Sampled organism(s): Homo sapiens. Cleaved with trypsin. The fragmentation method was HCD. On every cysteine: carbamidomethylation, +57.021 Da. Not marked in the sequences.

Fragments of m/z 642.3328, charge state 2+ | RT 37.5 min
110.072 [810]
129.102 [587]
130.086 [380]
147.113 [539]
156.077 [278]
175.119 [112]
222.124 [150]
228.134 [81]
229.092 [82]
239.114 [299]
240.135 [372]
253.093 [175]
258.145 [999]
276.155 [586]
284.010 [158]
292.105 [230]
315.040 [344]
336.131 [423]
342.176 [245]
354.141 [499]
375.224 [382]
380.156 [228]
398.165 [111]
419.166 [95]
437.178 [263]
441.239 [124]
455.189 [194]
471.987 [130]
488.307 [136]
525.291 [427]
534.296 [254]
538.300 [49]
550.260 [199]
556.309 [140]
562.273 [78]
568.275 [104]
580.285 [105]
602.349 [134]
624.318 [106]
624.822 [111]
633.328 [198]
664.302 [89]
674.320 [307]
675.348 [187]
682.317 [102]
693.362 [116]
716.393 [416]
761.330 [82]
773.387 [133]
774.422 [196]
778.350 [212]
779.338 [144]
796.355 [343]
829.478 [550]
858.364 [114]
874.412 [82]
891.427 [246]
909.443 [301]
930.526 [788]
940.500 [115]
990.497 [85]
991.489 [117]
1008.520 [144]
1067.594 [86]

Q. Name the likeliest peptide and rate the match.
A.
* TN(deam)HTLNNLVEK [99%]

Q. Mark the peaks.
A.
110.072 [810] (imm. H)
129.102 [587] (y(1)-H2O)
130.086 [380] (y(1)-NH3)
147.113 [539] (y(1))
156.077 [278] (?)
175.119 [112] (?)
222.124 [150] (?)
228.134 [81] (int LN)
229.092 [82] (int NN)
239.114 [299] (int HT)
240.135 [372] (?)
253.093 [175] (int N(deam)H)
258.145 [999] (y(2)-H2O)
276.155 [586] (y(2))
284.010 [158] (?)
292.105 [230] (?)
315.040 [344] (?)
336.131 [423] (b(3)-H2O)
342.176 [245] (int LNN)
354.141 [499] (b(3))
375.224 [382] (y(3))
380.156 [228] (?)
398.165 [111] (?)
419.166 [95] (?)
437.178 [263] (b(4)-H2O)
441.239 [124] (?)
455.189 [194] (b(4))
471.987 [130] (?)
488.307 [136] (y(4))
525.291 [427] (y(9)-H2O²⁺)
534.296 [254] (y(9)²⁺)
538.300 [49] (?)
550.260 [199] (b(5)-H2O)
556.309 [140] (?)
562.273 [78] (?)
568.275 [104] (b(5))
580.285 [105] (?)
602.349 [134] (y(5))
624.318 [106] (?)
624.822 [111] (?)
633.328 [198] (p-H2O²⁺)
664.302 [89] (b(6)-H2O)
674.320 [307] (?)
675.348 [187] (?)
682.317 [102] (b(6))
693.362 [116] (?)
716.393 [416] (y(6))
761.330 [82] (?)
773.387 [133] (?)
774.422 [196] (?)
778.350 [212] (b(7)-H2O)
779.338 [144] (b(7)-NH3)
796.355 [343] (b(7))
829.478 [550] (y(7))
858.364 [114] (?)
874.412 [82] (?)
891.427 [246] (b(8)-H2O)
909.443 [301] (b(8))
930.526 [788] (y(8))
940.500 [115] (?)
990.497 [85] (b(9)-H2O)
991.489 [117] (b(9)-NH3)
1008.520 [144] (b(9))
1067.594 [86] (y(9))

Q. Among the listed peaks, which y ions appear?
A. y1, y2, y3, y4, y5, y6, y7, y8 and y9.